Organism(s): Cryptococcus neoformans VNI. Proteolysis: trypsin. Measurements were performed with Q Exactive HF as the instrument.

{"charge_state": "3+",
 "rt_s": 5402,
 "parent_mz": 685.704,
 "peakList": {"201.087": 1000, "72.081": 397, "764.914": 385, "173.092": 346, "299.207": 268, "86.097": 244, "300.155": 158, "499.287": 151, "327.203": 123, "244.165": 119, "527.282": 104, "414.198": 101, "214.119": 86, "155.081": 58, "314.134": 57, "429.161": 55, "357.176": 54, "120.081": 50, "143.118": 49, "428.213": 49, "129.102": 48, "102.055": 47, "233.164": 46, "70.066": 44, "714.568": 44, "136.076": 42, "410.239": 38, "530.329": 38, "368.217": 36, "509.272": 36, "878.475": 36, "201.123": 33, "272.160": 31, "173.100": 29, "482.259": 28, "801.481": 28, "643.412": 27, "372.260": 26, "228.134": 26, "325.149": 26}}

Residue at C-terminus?
Lysine (K)

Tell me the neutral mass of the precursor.
It comes to 2054.090 Da, via (m/z − 1.00728) × 3.

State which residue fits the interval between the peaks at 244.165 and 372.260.
Spacing 128.095 -> lysine (K), residue mass 128.095.

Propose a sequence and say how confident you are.
AEVGGIPTDDSIVSALASKPK
Posterior probability: 0.99

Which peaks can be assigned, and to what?
70.07 -> imm. P, 72.08 -> imm. V, 86.10 -> imm. L/I, 102.06 -> imm. E, 129.10 -> y1-H2O, 173.09 -> a2, 201.09 -> b2, 201.12 -> internal SI, 214.12 -> internal VGG, 228.13 -> internal GGI, 244.17 -> y2, 272.16 -> a3, 300.16 -> b3, 314.13 -> internal PTD, 327.20 -> internal VGGI, 357.18 -> b4, 372.26 -> y3, 414.20 -> b5, 429.16 -> internal PTDD, 499.29 -> a6, 509.27 -> b6-H2O, 527.28 -> b6, 530.33 -> y5, 643.41 -> y6, 764.91 -> y15^2, 801.48 -> y8, 878.48 -> y18^2

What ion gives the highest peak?
It is b2 at m/z 201.087: the first 2 residues (AE), charge 1+.

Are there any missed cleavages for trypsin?
It has none.

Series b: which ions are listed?
b2, b3, b4, b5 and b6.